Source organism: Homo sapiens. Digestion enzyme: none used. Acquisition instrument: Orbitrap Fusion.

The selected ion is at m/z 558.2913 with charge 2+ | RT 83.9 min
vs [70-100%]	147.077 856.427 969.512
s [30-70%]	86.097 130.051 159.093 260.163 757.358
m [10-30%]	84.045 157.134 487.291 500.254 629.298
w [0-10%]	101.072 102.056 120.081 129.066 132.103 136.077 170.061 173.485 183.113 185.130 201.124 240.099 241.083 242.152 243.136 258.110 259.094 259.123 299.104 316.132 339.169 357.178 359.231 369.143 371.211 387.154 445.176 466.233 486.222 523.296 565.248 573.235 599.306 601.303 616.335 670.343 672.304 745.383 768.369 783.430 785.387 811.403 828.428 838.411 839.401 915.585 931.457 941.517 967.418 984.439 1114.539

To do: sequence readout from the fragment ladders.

Taking the precursor at m/z 558.2913 with its charge of 2+, we get a neutral mass of 1114.568 Da.

Starting from water plus a proton (19.018), the y series reads from the C-terminus:
y1 147.077: +128.059 = Q
y2 260.163: +113.086 = L/I
y3 359.231: +99.068 = V
y4 487.291: +128.060 = Q
y5 616.335: +129.044 = E
y6 745.383: +129.048 = E
y7 931.457: +186.074 = W
Delta mass, final y ion to intact peptide (MH+): 184.12 = perhaps A + L/I (order unknown)

Reading the b ions from the N-terminus, with a proton (1.007) as the start:
b2 185.130: +184.123 = perhaps A + L/I (order unknown)
b3 371.211: +186.081 = W
b4 500.254: +129.043 = E
b5 629.298: +129.044 = E
b6 757.358: +128.060 = Q
b7 856.427: +99.069 = V
b8 969.512: +113.085 = L/I
Last b -> MH+ - H2O (whole peptide): 128.05 = Q

Putting the steps together: (184.123 Da)WEEQVLQ. This is not a full sequence. L = Leu or Ile.

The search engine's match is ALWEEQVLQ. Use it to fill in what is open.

184.123: AL, 184.121 by calculation
Its calculated mass is 1114.566 Da, and the precursor gives 1114.568.

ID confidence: firm
Explained peaks:
E-H2O immonium 84.045
L/I immonium 86.097
Q immonium 101.072
E immonium 102.056
y1-H2O 129.066
y1-NH3 130.051
y1 147.077
a2 157.134
W immonium 159.093
b2 185.130
EQ-H2O internal 240.099
EE-H2O internal 241.083
y2-H2O 242.152
y2-NH3 243.136
EQ internal 258.110
EE internal 259.094
y2 260.163
WE internal 316.132
EQV-H2O internal 339.169
EQV internal 357.178
y3 359.231
EEQ-H2O internal 369.143
b3 371.211
EEQ internal 387.154
WEE internal 445.176
EEQV internal 486.222
y4 487.291
b4 500.254
WEEQ internal 573.235
y5-NH3 599.306
a5 601.303
y5 616.335
b5 629.298
y6 745.383
b6 757.358
a7 828.428
b7-H2O 838.411
b7-NH3 839.401
b7 856.427
y7 931.457
a8 941.517
b8 969.512